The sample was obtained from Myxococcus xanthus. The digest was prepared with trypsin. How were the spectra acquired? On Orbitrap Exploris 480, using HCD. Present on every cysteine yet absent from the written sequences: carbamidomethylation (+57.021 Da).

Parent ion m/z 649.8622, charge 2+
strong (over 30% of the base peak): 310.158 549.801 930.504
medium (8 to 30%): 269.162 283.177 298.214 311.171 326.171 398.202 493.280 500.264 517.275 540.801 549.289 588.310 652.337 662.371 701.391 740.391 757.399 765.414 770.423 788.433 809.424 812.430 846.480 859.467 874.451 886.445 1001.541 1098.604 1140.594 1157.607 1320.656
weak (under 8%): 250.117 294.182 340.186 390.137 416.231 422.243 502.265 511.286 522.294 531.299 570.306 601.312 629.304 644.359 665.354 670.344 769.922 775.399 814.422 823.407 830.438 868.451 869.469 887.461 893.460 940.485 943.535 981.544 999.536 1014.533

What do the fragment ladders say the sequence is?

The precursor, m/z 649.8622 with charge state 2+, has neutral mass 1297.710 Da.

y series, C-terminal end first, starting from the mass of water plus a proton (19.018):
y2 269.162: +250.144 = perhaps H + L/I (order unknown)
y3 416.231: +147.069 = F
y4 517.275: +101.044 = T
y5 588.310: +71.035 = A
y6 701.391: +113.081 = L/I
y7 788.433: +87.042 = S
y8 859.467: +71.034 = A
y9 930.504: +71.037 = A
y10 1001.541: +71.037 = A
y11 1098.604: +97.063 = P
Between the last y ion and the whole peptide (MH+): 200.11 = perhaps L/I + S, or T + V (order unknown)

Putting the steps together: [200.11 Da]PAAASLATF[250.144 Da]. This is not a full sequence. I and L are not distinguished.

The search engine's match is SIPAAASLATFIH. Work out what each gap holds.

SI accounts for the 200.11 gap (calc. 200.116).
IH accounts for the 250.144 gap (calc. 250.143).
Total: 1297.703 Da calculated, 1297.710 Da from the precursor.

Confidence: strong
Matched peaks:
269.162 y2
416.231 y3
517.275 y4
588.310 y5
701.391 y6
788.433 y7
859.467 y8
930.504 y9
1001.541 y10
1098.604 y11
549.801 y11^2+
511.286 b6
570.306 y5-18
770.423 y7-18
540.801 y11-18^2+
422.243 b5-18
493.280 b6-18
311.171 internal-PAAA
398.202 internal-PAAAS